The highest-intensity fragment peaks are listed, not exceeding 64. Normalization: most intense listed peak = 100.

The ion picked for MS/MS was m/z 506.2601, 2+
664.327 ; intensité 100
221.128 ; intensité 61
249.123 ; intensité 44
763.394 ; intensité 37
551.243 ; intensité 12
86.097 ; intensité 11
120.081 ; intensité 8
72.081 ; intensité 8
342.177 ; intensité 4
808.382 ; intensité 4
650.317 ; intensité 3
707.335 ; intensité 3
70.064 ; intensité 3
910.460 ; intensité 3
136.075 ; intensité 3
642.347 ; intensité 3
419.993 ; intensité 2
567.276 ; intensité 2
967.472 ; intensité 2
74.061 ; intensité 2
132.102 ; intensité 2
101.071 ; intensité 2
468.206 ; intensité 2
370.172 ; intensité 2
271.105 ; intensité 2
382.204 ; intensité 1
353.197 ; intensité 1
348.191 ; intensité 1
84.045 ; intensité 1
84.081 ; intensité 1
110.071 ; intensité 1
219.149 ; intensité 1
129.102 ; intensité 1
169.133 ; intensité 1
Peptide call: TFVNPSFSL, more likely than not, 80%
Annotated peaks: 70.064 -> Imm-P, 72.081 -> Imm-V, 74.061 -> a1, 86.097 -> Imm-L/I, 120.081 -> Imm-F, 132.102 -> y1, 221.128 -> a2, 249.123 -> b2, 348.191 -> b3, 664.327 -> y6, 763.394 -> y7, 910.460 -> y8

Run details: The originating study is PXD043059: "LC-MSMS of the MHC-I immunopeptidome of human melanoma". This sample is of Homo sapiens origin. The sample: extract: MHC class I immunoprecipitated peptides. No digest: the peptides were measured without adding a protease. Instrument = orbitrap.